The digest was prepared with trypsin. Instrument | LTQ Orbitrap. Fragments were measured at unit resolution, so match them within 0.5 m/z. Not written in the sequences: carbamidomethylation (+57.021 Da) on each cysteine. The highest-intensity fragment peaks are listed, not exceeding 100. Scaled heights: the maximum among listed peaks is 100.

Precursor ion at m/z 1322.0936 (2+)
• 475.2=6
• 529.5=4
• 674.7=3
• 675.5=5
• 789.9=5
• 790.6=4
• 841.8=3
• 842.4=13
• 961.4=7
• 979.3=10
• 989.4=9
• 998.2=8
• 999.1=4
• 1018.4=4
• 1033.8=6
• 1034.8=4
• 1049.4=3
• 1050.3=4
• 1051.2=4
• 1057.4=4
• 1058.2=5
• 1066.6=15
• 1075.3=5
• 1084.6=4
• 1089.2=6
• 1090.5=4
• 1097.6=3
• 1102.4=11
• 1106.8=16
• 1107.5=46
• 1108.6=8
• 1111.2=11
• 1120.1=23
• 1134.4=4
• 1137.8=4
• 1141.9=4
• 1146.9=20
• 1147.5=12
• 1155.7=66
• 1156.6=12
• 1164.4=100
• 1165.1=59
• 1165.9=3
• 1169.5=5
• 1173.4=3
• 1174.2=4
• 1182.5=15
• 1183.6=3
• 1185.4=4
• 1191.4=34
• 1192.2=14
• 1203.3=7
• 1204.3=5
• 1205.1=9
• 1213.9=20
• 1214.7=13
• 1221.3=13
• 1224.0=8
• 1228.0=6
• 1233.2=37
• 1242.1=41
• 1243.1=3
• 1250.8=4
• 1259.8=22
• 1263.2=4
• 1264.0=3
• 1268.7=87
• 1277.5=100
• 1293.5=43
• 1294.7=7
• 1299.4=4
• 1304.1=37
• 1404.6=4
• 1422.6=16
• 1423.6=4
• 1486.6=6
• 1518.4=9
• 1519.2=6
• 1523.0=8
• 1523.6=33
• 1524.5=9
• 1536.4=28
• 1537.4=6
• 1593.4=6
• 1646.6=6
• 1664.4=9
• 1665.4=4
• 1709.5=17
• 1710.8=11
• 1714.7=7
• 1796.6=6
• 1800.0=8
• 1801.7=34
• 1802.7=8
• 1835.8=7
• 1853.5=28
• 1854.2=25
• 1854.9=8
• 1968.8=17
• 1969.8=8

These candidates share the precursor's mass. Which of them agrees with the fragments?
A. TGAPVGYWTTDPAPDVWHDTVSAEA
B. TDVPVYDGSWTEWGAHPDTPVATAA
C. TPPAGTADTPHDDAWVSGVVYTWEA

B.

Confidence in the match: very strong
Fragment matches: 842.4 = y9, 961.4 = y10-H2O, 979.3 = y10, 1050.3 = y11, 1066.6 = y20²⁺, 1102.4 = b10-H2O, 1107.5 = y12, 1108.6 = y12 isotope, 1120.1 = b10, 1155.7 = b21²⁺ or y22-H2O²⁺, 1164.4 = y22²⁺, 1191.4 = b22²⁺, 1203.3 = b11-H2O, 1204.3 = b11-H2O isotope, 1205.1 = y23-H2O²⁺, 1213.9 = y23²⁺, 1221.3 = b11, 1242.1 = b23²⁺, 1277.5 = b24²⁺, 1293.5 = y13, 1404.6 = y14-H2O, 1422.6 = y14, 1423.6 = y14 isotope, 1518.4 = b13-H2O, 1519.2 = b13-H2O isotope, 1523.6 = y15, 1524.5 = y15 isotope, 1536.4 = b13, 1537.4 = b13 isotope, 1593.4 = b14, 1646.6 = b15-H2O, 1664.4 = b15, 1665.4 = b15 isotope, 1709.5 = y16, 1796.6 = y17, 1801.7 = b16, 1802.7 = b16 isotope, 1835.8 = y18-H2O, 1853.5 = y18, 1968.8 = y19, 1969.8 = y19 isotope